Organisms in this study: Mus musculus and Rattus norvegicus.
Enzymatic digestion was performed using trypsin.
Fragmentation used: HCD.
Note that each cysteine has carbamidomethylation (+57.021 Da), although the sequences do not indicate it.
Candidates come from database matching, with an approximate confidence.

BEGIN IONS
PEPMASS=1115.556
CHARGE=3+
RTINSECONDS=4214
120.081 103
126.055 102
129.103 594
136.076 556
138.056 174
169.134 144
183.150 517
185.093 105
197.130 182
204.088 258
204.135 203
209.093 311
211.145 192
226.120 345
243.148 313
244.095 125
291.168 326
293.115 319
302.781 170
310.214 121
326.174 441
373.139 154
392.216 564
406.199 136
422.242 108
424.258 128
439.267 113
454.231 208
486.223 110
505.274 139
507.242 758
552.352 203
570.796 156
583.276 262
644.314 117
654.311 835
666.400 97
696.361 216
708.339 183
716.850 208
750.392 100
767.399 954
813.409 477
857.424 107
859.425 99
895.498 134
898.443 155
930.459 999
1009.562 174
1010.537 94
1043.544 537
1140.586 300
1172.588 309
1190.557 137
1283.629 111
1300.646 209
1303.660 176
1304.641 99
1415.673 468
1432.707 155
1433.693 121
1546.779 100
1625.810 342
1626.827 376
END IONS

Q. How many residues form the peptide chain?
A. 29 residues.

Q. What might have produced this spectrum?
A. NKPVLNTQNMYELSSPIDQELYLFDTSGK (prob. 99%)

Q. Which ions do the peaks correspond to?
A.
204.135  y2
291.168  y3
392.216  y4
507.242  y5
654.311  y6
767.399  y7
930.459  y8
1043.544  y9
1172.588  y10
1300.646  y11
1415.673  y12
708.339  y12++
1625.810  y14
813.409  y14++
243.148  b2
439.267  b4
552.352  b5
666.400  b6
895.498  b8
505.274  b9++
1140.586  b10
570.796  b10++
1303.660  b11
716.850  b12++
129.103  y1-H2O
1283.629  y11-NH3
226.120  b2-NH3
422.242  b4-NH3
169.134  internal-PV-CO
183.150  internal-PI-CO
185.093  internal-SP
197.130  internal-PV
211.145  internal-PI
244.095  internal-DQ
293.115  internal-YE
310.214  internal-PVL
326.174  internal-PID
373.139  internal-DQE
406.199  internal-YEL
424.258  internal-PVLN
454.231  internal-PIDQ
486.223  internal-IDQE
583.276  internal-PIDQE
696.361  internal-PIDQEL
120.081  imm F
136.076  imm Y
1626.827  y14 isotope